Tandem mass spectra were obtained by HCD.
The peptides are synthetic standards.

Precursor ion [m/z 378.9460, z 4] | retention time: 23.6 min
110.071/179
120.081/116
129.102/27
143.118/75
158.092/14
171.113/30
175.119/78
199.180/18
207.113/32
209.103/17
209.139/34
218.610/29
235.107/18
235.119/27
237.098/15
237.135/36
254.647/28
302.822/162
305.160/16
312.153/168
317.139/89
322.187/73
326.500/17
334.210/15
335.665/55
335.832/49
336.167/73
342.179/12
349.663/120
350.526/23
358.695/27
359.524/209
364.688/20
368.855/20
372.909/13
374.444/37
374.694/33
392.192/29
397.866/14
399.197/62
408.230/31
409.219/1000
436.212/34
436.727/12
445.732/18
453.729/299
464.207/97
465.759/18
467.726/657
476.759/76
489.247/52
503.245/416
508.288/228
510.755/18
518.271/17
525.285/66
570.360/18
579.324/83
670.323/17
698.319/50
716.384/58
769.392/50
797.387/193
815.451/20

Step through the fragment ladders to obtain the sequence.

A neutral mass of 1511.755 Da follows from the precursor at m/z 378.9460 with charge 4+.

y series | from C-terminus | start H2O + H+ (19.018):
y1 175.119: +156.101 = R
y2 322.187: +147.068 = F
y3 409.219: +87.032 = S
y4 508.288: +99.069 = V
y5 579.324: +71.036 = A
y6 716.384: +137.060 = H
y7 815.451: +99.067 = V
Mass difference, last y ion to MH+: 697.31 = a gap that this step does not resolve

Reading the b ions from the N-terminus, with a proton (1.007) as the start:
b2 317.139: +316.132 = possibly C(+57.02) + R
b3 464.207: +147.068 = F
b5 698.319: +234.112 = possibly A + Y, or F + S, or H + P
b6 797.387: +99.068 = V

That gives [316.132 Da]F[234.112 Da]VHAVSFR; these steps do not settle the rest.

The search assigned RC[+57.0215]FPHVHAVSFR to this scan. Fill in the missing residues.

RC[+57.0215] weighs 316.132, for the gap of 316.132.
PH weighs 234.112, for the gap of 234.112.
The whole peptide comes to 1511.757 Da, against 1511.755 measured.

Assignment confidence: 0.99
Peaks accounted for:
m/z 175.12: y1+ +R
m/z 322.19: y2+ +F
m/z 409.22: y3+ +S
m/z 508.29: y4+ +V
m/z 254.65: y4++
m/z 579.32: y5+ +A
m/z 716.38: y6+ +H
m/z 358.70: y6++
m/z 815.45: y7+ +V
m/z 408.23: y7++
m/z 476.76: y8++ +H
m/z 525.29: y9++ +P
m/z 350.53: y9+++
m/z 317.14: b2+ +RC[+57.0215]
m/z 464.21: b3+ +F
m/z 698.32: b5+ +PH
m/z 349.66: b5++
m/z 797.39: b6+ +V
m/z 399.20: b6++
m/z 467.73: b7++ +H
m/z 312.15: b7+++
m/z 503.25: b8++ +A
m/z 335.83: b8+++
m/z 368.86: b9+++ +V
m/z 397.87: b10+++ +S
m/z 158.09: y1-NH3+
m/z 305.16: y2-NH3+
m/z 392.19: y3-NH3+
m/z 670.32: y11-NH3++
m/z 436.21: a3+
m/z 769.39: a6+
m/z 374.44: p-H2O++++
m/z 143.12: internal AV-CO
m/z 171.11: internal AV
m/z 207.11: internal SF-CO
m/z 209.10: internal HA
m/z 209.14: internal HV-CO
m/z 235.11: internal SF
m/z 235.12: internal PH
m/z 237.14: internal HV
m/z 110.07: immonium H
m/z 120.08: immonium F
m/z 374.69: p-H2O++++ isotope